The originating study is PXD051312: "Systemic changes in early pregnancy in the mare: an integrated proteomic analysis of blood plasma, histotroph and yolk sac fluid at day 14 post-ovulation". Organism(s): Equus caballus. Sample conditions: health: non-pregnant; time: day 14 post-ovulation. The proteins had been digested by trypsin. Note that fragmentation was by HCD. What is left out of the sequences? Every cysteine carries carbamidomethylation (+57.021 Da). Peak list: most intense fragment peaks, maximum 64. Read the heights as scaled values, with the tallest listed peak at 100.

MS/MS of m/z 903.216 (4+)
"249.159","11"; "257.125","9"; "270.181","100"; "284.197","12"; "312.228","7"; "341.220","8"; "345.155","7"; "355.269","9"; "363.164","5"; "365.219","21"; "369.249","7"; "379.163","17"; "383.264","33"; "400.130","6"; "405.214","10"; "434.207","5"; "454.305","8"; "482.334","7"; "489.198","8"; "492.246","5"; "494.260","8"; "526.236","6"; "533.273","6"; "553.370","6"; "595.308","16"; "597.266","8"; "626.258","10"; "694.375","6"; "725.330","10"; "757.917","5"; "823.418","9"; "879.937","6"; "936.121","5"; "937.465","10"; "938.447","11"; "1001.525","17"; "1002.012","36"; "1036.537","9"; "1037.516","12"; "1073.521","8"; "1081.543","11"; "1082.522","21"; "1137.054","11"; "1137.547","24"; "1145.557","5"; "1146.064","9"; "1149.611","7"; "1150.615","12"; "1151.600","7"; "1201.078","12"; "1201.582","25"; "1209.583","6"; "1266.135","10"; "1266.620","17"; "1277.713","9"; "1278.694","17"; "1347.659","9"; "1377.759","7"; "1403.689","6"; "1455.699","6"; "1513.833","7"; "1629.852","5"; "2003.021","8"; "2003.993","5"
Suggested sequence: GLVLVAFSQYLQQCPFEDHVKLVN[Deamidated]EVTEFAK [high, 95%]
Modifications: deamidation on N24
Molecular formula: C166H253N39O49S
Theoretical neutral mass: 3608.8225 Da
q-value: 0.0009
From protein: Albumin (ALB, P35747)
Location: 45-75
Species: Equus caballus
Order not fixed by the main ion series: G1-V3, S8-Y10, L11-Q12, Q13-C14, P15-F16, F29-K31
Ion assignments: y3 (365.219), y4 (494.260), y5 (595.308), y6 (694.375), y7 (823.418), y8 (938.447), y9 (1037.516), y10 (1150.615), y11 (1278.694), y12 (1377.759), y13++ (757.917), y14 (1629.852), y15++ (879.937), y17 (2003.021), y17++ (1002.012), y19++ (1146.064), y21++ (1266.620), y24++ (1455.699), b3 (270.181), b4 (383.264), b5 (482.334), b6 (553.370), y18-NH3++ (1073.521), y19-H2O++ (1137.054), y19-NH3++ (1137.547), y20-H2O++ (1201.078), y20-NH3++ (1201.582), y23-NH3++ (1403.689), a4 (355.269), internal QQ (257.125), internal LVA (284.197), internal VLV (312.228), internal FSQ-H2O (345.155), internal FSQ (363.164), internal SQY (379.163), internal QYL (405.214), internal AFSQ (434.207), internal PFED (489.198), internal SQYL (492.246), internal QYLQ (533.273), internal PFEDH (626.258), internal PFEDHV (725.330)